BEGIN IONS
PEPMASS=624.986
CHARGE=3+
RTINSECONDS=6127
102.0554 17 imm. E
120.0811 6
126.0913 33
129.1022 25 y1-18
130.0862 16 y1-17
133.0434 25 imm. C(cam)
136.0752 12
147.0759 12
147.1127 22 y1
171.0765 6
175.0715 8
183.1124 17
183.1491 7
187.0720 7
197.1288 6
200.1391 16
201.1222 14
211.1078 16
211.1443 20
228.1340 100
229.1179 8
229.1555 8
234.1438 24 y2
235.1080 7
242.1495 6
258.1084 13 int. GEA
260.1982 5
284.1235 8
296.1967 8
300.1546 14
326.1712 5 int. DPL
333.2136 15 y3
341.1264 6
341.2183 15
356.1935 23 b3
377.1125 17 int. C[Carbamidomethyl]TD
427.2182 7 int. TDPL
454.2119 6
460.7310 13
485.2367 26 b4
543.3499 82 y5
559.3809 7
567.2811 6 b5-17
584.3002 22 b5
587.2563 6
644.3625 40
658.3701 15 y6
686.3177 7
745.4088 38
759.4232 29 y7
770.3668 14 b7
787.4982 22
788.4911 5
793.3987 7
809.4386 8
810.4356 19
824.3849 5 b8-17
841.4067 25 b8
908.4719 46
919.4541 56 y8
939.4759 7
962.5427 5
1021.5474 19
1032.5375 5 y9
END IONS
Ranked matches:
* [Acetyl]-NAKEVGEAIC[Carbamidomethyl]TDPLVSK, probability 99%
Formula: C79H133N21O29S
Monoisotopic mass: 1871.9299 Da
Backbone bonds with an ion: 12 of 16
Measured neutral mass: 1871.936 Da
Residues whose order the peaks leave open: N1-K3, G6-E7, P13-L14
Probable co-eluting peptide: LNIYTPADLTK [z=2] - b2 228.13, b3 341.22, y6 644.36, y7 745.41, y8 908.47

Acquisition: The specimen is from Homo sapiens. Sample details: method: Q Exactive, LC-MS/MS. The enzyme used for digestion was trypsin. Fragmentation used: HCD.